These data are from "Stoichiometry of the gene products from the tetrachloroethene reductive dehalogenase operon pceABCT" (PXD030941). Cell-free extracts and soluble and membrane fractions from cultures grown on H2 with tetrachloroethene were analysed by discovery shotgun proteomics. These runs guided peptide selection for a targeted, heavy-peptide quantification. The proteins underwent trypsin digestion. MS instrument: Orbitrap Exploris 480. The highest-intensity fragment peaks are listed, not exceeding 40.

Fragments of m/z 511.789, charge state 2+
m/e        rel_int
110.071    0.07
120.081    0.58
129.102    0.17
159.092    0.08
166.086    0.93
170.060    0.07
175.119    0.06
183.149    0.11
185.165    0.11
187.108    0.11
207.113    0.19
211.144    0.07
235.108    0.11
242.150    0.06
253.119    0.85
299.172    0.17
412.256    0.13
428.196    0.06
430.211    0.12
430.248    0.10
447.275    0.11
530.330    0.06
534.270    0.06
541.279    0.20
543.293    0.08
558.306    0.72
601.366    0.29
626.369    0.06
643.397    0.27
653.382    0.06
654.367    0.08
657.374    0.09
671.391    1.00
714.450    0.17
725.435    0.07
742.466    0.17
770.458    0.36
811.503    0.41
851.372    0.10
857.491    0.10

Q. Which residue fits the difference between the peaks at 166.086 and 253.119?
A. Difference 87.033, in line with serine (S) (residue mass 87.032).

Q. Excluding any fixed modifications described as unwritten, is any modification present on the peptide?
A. No, there is none to report.

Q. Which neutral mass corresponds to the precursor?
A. It is 1021.563 Da, since (m/z − 1.00728) × 2 gives that value.

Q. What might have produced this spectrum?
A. KMGLQIVSF
ID confidence: 0.99

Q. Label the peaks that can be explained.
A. 120.081 = immonium F, 166.086 = y1, 187.108 = VS internal, 207.113 = b4-NH3^2, 235.108 = y2-H2O, 242.150 = LQ internal, 253.119 = y2, 299.172 = GLQ internal, 412.256 = GLQI internal, 430.211 = MGLQ internal, 430.248 = b4, 541.279 = b5-NH3, 558.306 = b5, 643.397 = a6, 653.382 = b6-H2O, 654.367 = b6-NH3, 671.391 = b6, 742.466 = a7, 770.458 = b7, 857.491 = b8